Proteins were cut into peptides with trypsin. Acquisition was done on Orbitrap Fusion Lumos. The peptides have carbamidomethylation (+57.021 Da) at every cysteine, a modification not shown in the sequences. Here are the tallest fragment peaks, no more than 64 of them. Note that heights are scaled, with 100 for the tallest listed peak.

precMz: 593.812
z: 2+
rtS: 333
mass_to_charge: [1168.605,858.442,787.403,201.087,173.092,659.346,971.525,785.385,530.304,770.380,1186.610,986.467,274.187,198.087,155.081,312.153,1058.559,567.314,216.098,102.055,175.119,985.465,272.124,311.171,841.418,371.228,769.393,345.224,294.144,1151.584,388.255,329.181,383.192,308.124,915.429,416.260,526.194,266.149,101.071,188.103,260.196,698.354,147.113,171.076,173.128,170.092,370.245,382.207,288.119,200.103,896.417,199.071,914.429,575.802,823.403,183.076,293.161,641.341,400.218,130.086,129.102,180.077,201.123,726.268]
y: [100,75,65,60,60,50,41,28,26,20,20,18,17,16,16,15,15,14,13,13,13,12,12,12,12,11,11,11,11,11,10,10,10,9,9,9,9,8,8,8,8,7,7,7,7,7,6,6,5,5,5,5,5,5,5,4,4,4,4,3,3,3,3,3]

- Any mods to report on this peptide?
  Modifications to report: none.

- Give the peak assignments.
  y8 = 858.442, y7 = 787.403, y6 = 659.346, y9 = 971.525, y5 = 530.304, y7-NH3 = 770.380, prec = 1186.610, b2-H2O = 198.087, b3-NH3 = 312.153, y10 = 1058.559, b2 = 216.098, E immonium = 102.055, y1 = 175.119, b3-H2O = 311.171, y8-NH3 = 841.418, y7-H2O = 769.393, y3 = 345.224, b3 = 329.181, b4-NH3 = 383.192, y4 = 416.260, a1 = 101.071, a2 = 188.103, int SL-CO = 173.128, b4-H2O = 382.207, int AQ = 200.103, b2-NH3 = 199.071, y6-H2O = 641.341, b4 = 400.218, int SL = 201.123

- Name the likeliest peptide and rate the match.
  QSLAQENAGLR [0.99]
Apparently also in the isolation window: AEAESM[Oxidation]YQIK (2+, m/z 593.28): y1 = 147.113, b2 = 201.087, y2 = 260.196, b3 = 272.124, y3 = 388.255, y5 = 698.354, y6 = 785.385, y7 = 914.429, y8 = 985.465